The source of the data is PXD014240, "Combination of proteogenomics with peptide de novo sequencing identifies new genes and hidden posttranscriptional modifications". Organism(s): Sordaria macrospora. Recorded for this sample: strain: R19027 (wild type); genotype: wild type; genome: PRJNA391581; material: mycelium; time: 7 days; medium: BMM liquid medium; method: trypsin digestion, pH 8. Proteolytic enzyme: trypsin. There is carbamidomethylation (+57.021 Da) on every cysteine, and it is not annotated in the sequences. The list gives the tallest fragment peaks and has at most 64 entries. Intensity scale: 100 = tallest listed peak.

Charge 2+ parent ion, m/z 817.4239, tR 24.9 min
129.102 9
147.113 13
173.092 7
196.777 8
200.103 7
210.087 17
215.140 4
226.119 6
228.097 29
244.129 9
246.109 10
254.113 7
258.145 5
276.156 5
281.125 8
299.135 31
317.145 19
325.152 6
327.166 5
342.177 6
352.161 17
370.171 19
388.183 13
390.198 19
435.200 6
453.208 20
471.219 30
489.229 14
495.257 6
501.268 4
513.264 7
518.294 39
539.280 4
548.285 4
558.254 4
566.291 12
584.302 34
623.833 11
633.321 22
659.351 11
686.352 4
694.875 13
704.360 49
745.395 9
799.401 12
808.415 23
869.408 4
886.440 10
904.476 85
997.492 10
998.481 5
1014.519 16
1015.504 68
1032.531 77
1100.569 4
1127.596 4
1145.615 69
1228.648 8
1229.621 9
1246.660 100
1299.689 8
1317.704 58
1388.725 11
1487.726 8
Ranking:
1. GSTAATIQSIADKNEK - almost certain, 99%
Mods: none
Monoisotopic mass: 1632.8319 Da
Error: +0.8 ppm
Share of listed intensity explained: 84%
Cleavages seen: 13 of 15
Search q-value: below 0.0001
Protein match: SMP domain-containing protein (SMACR_03184, A0A8S9A5M4)
Observed mass: 1632.833 Da
Fragment assignments:
129.102 9 y1-H2O
147.113 13 y1
173.092 7 internal TA
196.777 8 unassigned
200.103 7 unassigned
210.087 17 unassigned
215.140 4 internal TI
226.119 6 unassigned
228.097 29 b3-H2O
244.129 9 internal DK
246.109 10 b3
254.113 7 unassigned
258.145 5 y2-H2O
276.156 5 y2
281.125 8 unassigned
299.135 31 b4-H2O
317.145 19 b4
325.152 6 unassigned
327.166 5 unassigned
342.177 6 unassigned
352.161 17 unassigned
370.171 19 b5-H2O
388.183 13 b5
390.198 19 y3
435.200 6 unassigned
453.208 20 unassigned
471.219 30 b6-H2O
489.229 14 b6
495.257 6 unassigned
501.268 4 y4-NH3
513.264 7 unassigned
518.294 39 y4
539.280 4 unassigned
548.285 4 unassigned
558.254 4 unassigned
566.291 12 unassigned
584.302 34 b7-H2O
623.833 11 y11 2+
633.321 22 y5
659.351 11 y12 2+
686.352 4 y6-H2O
694.875 13 y13 2+
704.360 49 y6
745.395 9 y14 2+
799.401 12 b9-H2O
808.415 23 prec-H2O 2+
869.408 4 unassigned
886.440 10 unassigned
904.476 85 y8
997.492 10 unassigned
998.481 5 unassigned
1014.519 16 y9-H2O
1015.504 68 y9-NH3
1032.531 77 y9
1100.569 4 unassigned
1127.596 4 y10-H2O
1145.615 69 y10
1228.648 8 y11-H2O
1229.621 9 y11-NH3
1246.660 100 y11
1299.689 8 y12-H2O
1317.704 58 y12
1388.725 11 y13
1487.726 8 b15